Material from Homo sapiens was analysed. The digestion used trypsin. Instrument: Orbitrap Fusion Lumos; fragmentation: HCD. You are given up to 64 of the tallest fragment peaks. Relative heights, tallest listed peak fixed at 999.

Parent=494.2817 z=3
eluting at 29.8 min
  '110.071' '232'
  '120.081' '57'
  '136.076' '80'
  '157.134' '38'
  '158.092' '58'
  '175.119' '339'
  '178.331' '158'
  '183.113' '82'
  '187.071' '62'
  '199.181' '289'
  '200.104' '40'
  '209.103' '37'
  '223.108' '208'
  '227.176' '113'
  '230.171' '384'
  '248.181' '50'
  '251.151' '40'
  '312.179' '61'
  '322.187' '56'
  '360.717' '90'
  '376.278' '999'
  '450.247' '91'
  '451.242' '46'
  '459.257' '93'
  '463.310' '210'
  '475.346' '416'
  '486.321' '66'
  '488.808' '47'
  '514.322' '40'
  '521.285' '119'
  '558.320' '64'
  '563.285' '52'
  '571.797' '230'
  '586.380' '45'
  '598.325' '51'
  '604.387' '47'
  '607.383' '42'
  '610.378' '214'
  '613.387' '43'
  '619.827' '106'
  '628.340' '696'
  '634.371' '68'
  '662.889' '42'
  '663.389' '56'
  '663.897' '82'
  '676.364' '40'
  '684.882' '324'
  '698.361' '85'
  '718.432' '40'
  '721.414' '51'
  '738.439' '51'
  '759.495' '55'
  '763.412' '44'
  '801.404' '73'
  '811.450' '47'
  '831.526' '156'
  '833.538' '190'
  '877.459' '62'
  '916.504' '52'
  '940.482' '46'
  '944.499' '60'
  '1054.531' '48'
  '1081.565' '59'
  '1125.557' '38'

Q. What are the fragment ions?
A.
376.28 y1
475.35 y2
604.39 y3
718.43 y5
200.10 b2
450.25 b4
521.29 b5
634.37 b6
763.41 b7
877.46 b9
586.38 y3-H2O
322.19 int(IHA)
110.07 imm. H
230.17 cleaved tag

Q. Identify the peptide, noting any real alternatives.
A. AQIHALEGGEVK(tmt)
Estimated confidence: 0.99
Other contenders: -

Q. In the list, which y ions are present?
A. y1, y2, y3 and y5.